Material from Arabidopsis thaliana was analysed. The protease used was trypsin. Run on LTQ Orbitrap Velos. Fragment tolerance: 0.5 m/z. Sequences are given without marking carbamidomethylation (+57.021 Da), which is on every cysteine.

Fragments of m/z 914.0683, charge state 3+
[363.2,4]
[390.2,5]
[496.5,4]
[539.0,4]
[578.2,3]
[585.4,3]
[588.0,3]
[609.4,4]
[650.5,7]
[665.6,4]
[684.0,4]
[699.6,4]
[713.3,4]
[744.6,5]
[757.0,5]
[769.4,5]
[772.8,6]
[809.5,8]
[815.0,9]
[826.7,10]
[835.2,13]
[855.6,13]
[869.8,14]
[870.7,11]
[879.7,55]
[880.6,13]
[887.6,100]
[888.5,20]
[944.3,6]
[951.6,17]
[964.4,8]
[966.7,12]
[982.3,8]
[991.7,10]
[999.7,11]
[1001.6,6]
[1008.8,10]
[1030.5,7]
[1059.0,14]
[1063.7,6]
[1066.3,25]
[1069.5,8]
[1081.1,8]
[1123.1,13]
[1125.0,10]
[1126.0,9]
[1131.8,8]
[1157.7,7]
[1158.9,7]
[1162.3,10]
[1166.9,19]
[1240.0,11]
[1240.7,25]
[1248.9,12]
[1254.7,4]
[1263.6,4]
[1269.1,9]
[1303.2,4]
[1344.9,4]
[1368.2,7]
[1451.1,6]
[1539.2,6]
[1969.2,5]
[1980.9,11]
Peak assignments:
991.7,y8
496.5,y8^2+
887.6,y15^2+
944.3,y16^2+ +L
1008.8,y17^2+ +E
1066.3,y18^2+ +D
1123.1,y19^2+ +N
1166.9,y20^2+ +S
609.4,b5
966.7,b8 +DEL
1063.7,b9 +P
999.7,y17-H2O^2+
1157.7,y20-H2O^2+
390.2,b3-H2O
835.2,b7-H2O
Peptide: IMYSNDELPPEQDDTSFYSGM[Oxidation]KR as its M+1 isotope [70%] or IM[Oxidation]YSNDELPPEQDDTSFYSGMKR as its M+1 isotope [10%] or IMYSNDELPP[Oxidation]EQDDTSFYSGMKR as its M+1 isotope [5%] or something else [15%]
Precursor neutral mass: 2739.183 Da (M+1 peak)